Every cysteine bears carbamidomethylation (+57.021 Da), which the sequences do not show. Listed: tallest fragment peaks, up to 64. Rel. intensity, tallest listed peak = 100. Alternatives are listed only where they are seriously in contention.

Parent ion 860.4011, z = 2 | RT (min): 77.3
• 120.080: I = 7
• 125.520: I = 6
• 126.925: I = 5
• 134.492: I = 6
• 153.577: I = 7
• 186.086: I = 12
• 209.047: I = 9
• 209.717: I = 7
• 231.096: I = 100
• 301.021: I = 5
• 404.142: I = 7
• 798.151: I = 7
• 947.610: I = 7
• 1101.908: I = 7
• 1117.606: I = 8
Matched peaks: 231.10 = y(2)+ | 186.09 = b(2)+ | 120.08 = F immonium
Interpretation: NALM(+15.99)NQLFQEGQVPD [tentative]
Precursor neutral mass: 1718.788 Da

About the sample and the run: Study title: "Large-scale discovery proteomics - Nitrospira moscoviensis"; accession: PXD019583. Origin (species): Nitrospira moscoviensis. Experimental condition: run type: fraction series; strain: M-1; genome: NZ_CP011801.1; material: cells; medium: NOB mineral salts medium with nitrite; setting: membrane bioreactor, steady state; extract: soluble protein fraction, high pH reversed-phase fractionated; fraction: high pH fraction 5. Proteins were digested with trypsin. Note that the instrument was Q Exactive.